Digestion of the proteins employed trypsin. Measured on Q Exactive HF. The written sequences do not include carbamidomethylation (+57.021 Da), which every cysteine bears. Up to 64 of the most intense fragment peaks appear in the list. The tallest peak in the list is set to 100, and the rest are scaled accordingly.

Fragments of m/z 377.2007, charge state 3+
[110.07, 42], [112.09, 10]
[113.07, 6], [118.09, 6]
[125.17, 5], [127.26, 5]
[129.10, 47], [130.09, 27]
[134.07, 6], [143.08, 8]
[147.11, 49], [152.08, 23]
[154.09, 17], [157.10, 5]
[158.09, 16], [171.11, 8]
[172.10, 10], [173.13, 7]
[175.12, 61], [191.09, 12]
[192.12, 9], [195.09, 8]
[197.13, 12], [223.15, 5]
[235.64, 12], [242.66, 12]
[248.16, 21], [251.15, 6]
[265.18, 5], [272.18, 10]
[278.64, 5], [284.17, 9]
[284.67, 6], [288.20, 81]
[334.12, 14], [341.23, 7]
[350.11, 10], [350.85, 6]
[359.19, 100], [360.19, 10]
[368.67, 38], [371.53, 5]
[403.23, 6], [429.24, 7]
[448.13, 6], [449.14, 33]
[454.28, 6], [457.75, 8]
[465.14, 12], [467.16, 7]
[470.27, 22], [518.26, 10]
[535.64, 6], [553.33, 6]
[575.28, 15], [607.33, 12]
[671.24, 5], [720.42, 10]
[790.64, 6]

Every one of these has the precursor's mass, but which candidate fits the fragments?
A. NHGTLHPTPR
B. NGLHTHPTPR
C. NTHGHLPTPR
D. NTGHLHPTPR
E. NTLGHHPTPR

Candidate D: NTGHLHPTPR. Looking at matched b and y ions, we get 6 for A, 5 for B, 6 for C, 8 for D and 6 for E.

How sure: 99%
Matched peaks: 110.07 = imm. H; 112.09 = imm. R-NH3; 158.09 = y1-NH3; 175.12 = y1; 235.64 = y4^2+; 272.18 = y2; 429.24 = y7^2+; 457.75 = y8^2+; 470.27 = y4; 607.33 = y5; 720.42 = y6